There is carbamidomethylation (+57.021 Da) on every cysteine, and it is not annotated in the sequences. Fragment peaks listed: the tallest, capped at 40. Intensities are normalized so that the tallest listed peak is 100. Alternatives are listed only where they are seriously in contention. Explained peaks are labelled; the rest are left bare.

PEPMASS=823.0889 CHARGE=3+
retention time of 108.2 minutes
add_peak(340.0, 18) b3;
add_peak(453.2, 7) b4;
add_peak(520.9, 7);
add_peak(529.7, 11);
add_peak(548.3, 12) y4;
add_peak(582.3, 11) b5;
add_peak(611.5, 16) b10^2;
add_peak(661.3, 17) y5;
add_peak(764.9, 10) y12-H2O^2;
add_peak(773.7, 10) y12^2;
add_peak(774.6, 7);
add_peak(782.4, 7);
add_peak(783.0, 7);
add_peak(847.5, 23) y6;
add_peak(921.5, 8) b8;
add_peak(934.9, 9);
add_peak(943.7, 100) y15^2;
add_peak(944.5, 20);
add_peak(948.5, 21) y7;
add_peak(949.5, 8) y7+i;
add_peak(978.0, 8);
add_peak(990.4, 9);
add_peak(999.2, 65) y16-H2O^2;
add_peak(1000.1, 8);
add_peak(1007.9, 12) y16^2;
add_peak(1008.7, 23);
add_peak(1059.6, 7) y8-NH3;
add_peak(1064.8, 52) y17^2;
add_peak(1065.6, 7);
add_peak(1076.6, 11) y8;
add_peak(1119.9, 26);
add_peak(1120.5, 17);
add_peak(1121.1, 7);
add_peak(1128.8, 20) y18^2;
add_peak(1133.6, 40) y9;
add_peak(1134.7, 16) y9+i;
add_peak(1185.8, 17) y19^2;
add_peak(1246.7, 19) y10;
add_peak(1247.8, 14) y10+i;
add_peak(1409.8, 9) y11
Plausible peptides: {"PNQIEPLEHYLGQTWLMEIR": 0.99}
PTMs: none
Calculated mass: 2466.2366 Da
Error: +3.4 ppm
Bonds covered: 14 of 19
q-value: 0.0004
Taxon: Mesomycoplasma hyopneumoniae
Residues whose order the peaks leave open: P6-E8, M17-R20

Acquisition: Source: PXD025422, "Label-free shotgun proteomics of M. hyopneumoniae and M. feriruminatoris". The study covers Mesomycoplasma hyopneumoniae 232 and Mycoplasma feriruminatoris. Proteolytic enzyme: trypsin. The spectra come from LTQ Orbitrap Velos, and fragmentation was by CID. MS2 resolution: low (0.5 m/z tolerance).